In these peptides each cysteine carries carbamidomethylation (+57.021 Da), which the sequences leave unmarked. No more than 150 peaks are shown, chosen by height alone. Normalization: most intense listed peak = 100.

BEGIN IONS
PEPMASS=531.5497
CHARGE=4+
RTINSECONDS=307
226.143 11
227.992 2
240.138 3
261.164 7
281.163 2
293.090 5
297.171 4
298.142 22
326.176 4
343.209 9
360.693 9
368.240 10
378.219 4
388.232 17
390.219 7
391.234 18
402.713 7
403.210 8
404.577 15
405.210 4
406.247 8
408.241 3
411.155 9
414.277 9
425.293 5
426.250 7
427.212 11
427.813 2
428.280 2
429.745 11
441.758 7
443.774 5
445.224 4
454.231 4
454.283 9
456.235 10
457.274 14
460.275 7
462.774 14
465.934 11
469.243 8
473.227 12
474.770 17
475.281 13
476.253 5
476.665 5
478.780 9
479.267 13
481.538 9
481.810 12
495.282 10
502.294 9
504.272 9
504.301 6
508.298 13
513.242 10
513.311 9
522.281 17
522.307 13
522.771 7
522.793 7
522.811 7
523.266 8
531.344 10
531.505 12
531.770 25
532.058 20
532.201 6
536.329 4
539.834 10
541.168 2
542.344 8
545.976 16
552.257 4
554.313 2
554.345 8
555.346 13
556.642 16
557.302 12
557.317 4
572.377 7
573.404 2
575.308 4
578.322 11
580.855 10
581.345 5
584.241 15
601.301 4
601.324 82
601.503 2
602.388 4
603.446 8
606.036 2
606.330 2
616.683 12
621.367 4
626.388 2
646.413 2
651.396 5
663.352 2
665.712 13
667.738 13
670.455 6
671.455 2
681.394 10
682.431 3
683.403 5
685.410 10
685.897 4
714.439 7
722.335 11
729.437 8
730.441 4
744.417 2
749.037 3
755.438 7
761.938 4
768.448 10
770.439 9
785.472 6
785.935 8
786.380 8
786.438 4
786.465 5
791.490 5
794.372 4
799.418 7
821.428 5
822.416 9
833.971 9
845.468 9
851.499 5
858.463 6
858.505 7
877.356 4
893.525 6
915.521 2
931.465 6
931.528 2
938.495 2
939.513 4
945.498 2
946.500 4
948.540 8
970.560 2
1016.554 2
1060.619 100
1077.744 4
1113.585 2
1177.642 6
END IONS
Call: AEKKPAEKKPASEKPVEEK (0.90)
Formula: C93H159N25O31
Calculated mass: 2122.1634 Da
Error: +3.0 ppm
Share of listed intensity explained: 16%
Backbone bonds with an ion: 9 of 18
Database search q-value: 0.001
Species: Arabidopsis thaliana
Measured neutral mass: 2122.170 Da
Order not shown by the fragments: A1-K4, P5-K8, E13-K14, V16-E17, E18-K19
Fragment ions: 504.272: y4; 601.324: y5; 858.463: y7; 945.498: y8; 1016.554: y9; 1113.585: y10; 557.302: y10++; 833.971: y15++; 457.274: b4; 441.758: b8++; 761.938: b14++; 508.298: b14+++; 616.683: b17+++; 536.329: b5-H2O; 580.855: b11-H2O++; 581.345: b11-NH3++; 851.499: b16-NH3++; 915.521: b17-H2O++

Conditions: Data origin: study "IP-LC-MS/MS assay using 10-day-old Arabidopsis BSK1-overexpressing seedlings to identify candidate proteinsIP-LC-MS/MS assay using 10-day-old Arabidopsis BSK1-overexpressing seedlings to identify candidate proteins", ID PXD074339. The sample analysed here came from Arabidopsis thaliana. For digestion, trypsin was used. The instrument in this experiment was timsTOF Pro; ions were fragmented by CID.